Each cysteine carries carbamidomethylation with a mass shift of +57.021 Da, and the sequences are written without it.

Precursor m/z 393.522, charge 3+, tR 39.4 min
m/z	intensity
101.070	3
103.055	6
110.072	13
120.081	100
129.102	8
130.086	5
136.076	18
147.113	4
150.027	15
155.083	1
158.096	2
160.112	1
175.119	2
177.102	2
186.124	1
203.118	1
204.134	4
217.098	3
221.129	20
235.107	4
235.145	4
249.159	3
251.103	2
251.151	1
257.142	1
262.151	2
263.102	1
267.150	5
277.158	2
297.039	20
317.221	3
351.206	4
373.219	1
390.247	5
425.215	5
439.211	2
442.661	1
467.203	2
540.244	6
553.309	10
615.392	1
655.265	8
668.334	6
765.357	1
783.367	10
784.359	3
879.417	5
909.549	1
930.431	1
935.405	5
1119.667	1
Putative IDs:
- TFFDDYSRK (confidence 0.99)
Modified residues: none | Matched intensity: 59% | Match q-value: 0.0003
Matched peaks:
Imm-F	120.081
y1-H2O	129.102
y1-NH3	130.086
Imm-Y	136.076
y1	147.113
a2	221.129
internal FD-CO	235.107
internal YS	251.103
internal FD	263.102
y4++	277.158
y3-NH3	373.219
y3	390.247
y4	553.309
y5	668.334
y6-H2O	765.357
y6	783.367
y7	930.431

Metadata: Conditions of this sample: material: cell pellet. Peptides were produced with trypsin as the protease. Instrument for these spectra: Q Exactive.